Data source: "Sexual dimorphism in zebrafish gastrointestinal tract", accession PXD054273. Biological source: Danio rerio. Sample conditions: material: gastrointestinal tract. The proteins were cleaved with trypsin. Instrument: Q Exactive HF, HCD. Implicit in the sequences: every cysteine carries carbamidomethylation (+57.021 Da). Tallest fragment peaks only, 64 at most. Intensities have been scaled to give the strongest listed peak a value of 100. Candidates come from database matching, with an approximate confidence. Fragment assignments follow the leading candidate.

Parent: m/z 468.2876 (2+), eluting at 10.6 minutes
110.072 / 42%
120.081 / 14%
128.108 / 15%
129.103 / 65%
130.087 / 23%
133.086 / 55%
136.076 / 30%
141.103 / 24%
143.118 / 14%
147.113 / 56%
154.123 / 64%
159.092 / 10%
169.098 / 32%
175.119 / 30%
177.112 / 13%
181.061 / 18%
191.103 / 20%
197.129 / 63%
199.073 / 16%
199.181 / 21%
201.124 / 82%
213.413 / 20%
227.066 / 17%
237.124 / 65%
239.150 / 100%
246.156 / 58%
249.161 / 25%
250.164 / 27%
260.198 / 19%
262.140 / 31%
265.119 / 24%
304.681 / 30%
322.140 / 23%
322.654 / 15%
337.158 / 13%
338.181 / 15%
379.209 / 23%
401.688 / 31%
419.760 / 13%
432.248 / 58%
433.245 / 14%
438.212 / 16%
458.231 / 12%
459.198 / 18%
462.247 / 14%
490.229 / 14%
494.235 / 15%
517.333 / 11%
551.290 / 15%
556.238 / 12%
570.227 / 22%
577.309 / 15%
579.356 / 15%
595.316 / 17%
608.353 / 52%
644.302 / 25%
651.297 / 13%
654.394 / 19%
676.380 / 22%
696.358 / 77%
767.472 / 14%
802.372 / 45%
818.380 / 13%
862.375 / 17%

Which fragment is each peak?
immonium H = 110.072; y1-18 = 129.103; y1-17 = 130.087; a2 = 141.103; y1 = 147.113; b2 = 169.098; y5-18^2+ = 250.164; y2 = 260.198; y8^2+ = 419.760; y5 = 517.333; b6 = 577.309; y6 = 654.394; b7 = 676.380; y7 = 767.472

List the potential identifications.
PALHSAVIK [firm]

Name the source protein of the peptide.
Apolipoprotein B-100 (apobb.2, A0A8M1RMK1), residues 469 to 477.